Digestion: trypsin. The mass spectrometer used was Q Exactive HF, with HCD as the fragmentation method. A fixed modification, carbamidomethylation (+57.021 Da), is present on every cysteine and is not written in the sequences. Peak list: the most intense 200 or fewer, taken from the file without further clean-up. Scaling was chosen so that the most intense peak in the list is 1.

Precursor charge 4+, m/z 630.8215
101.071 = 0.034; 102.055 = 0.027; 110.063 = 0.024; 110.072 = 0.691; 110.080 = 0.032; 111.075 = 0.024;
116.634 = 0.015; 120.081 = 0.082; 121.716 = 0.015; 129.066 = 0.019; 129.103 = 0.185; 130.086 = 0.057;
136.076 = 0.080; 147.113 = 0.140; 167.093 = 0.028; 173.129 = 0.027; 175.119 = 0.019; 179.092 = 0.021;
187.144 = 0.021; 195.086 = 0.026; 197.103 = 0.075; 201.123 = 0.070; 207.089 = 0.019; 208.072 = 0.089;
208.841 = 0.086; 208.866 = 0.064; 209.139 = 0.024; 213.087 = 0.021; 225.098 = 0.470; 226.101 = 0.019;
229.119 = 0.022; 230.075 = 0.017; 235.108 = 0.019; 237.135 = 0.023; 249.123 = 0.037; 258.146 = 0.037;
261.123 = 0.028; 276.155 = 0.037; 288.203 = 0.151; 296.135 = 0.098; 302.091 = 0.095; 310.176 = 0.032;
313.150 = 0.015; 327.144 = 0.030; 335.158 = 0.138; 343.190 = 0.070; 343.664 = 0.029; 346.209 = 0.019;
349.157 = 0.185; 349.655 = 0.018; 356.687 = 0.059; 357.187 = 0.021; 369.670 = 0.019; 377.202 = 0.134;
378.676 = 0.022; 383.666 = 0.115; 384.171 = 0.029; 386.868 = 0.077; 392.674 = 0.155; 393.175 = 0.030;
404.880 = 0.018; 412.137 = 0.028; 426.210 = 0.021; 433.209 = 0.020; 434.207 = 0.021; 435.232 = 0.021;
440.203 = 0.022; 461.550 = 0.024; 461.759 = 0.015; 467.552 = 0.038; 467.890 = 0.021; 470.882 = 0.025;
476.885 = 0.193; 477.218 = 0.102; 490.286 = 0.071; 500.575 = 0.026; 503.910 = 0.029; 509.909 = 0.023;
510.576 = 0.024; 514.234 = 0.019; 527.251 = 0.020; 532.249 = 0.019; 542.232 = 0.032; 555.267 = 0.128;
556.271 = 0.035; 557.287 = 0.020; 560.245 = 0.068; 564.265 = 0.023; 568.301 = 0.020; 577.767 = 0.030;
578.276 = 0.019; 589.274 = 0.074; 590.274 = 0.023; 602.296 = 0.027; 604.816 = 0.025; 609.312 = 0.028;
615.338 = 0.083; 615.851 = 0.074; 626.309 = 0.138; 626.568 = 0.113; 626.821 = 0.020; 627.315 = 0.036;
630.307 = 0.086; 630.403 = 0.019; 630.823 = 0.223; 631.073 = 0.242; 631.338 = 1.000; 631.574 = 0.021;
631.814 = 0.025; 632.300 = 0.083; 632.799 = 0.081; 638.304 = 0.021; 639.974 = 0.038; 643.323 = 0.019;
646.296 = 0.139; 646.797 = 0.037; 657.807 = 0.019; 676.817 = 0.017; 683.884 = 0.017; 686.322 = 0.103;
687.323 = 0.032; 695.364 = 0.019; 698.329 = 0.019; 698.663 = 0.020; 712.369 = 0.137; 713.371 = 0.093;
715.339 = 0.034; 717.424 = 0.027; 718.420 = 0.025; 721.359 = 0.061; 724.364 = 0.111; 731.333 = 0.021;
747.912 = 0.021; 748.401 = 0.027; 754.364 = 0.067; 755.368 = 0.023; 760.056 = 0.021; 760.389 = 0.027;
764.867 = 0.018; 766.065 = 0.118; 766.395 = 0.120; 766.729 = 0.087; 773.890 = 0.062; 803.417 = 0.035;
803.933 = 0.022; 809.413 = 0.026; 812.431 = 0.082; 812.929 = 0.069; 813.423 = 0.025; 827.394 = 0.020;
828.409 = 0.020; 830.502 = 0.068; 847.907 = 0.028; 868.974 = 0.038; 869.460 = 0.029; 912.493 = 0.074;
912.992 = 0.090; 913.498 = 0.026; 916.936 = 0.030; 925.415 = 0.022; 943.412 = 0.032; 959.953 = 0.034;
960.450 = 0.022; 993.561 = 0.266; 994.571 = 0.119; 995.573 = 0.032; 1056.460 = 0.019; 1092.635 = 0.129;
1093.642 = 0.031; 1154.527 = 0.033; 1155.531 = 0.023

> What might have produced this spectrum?
SHAYTHSLEAGHHVYINLLTEK
How sure: very high

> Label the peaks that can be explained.
110.072 [imm(H)] | 225.098 [b2] | 993.561 [y8] | 631.073 [prec++++ M+1] | 630.823 [prec++++] | 476.885 [b13+++] | 129.103 [y1-H2O] | 349.157 [b6++] | 392.674 [b7++] | 147.113 [y1] | 646.296 [b12++] | 377.202 [y3] | 1092.635 [y9] | 766.395 [y20+++ M+1] | 994.571 [y8 M+1] | 766.065 [y20+++] | 383.666 [b7-H2O++] | 626.568 [prec-NH3++++] | 477.218 [b13+++ M+1] | 296.135 [b3] | 912.992 [y16++ M+1] | 766.729 [y20+++ M+2] | 812.431 [y14++] | 136.076 [imm(Y)] | 197.103 [a2] | 912.493 [y16++] | 490.286 [y4] | 201.123 [int. SL] | 812.929 [y14++ M+1] | 830.502 [y7] | 560.245 [b5] | 130.086 [y1-NH3] | 639.974 [b17+++] | 868.974 [y15++] | 646.797 [b12++ M+1] | 276.155 [y2] | 258.146 [y2-H2O] | 803.417 [y14-H2O++] | 101.071 [int. AG-CO] | 1154.527 [b11] | 542.232 [b5-H2O] | 995.573 [y8 M+2] | 1093.642 [y9 M+1] | 393.175 [b7++ M+1] | 577.767 [b11++] | 384.171 [b7-H2O++ M+1] | 167.093 [int. GH-CO] | 102.055 [imm(E)] | 173.129 [int. SL-CO] | 717.424 [y6] | 913.498 [y16++ M+2] | 195.086 [int. GH] | 813.423 [y14++ M+2] | 111.075 [imm(H) M+1] | 1155.531 [b11 M+1] | 509.909 [b14+++] | 237.135 [y4-NH3++] | 564.265 [b15+++] | 747.912 [y13++] | 626.821 [prec-NH3++++ M+1] | 532.249 [a5] | 235.108 [int. AY] | 207.089 [b2-H2O] | 129.066 [int. AG] | 226.101 [b2 M+1] | 349.655 [b6++ M+1] | 683.884 [y11++]

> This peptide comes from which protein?
Uncharacterized protein AT4g22290 (At4g22290, O49634), residues 587 to 608; the same sequence is also encoded elsewhere (other genes: 11).

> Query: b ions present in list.
b2, b3, b5, b6, b7, b11, b12, b13, b14, b15 and b17.

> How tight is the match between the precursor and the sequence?
The m/z calculates to 630.8212, so the error is +0.5 ppm.

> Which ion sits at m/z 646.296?
What appears at m/z 646.296 is b12++, namely the first 12 residues (SHAYTHSLEAGH), charge 2+.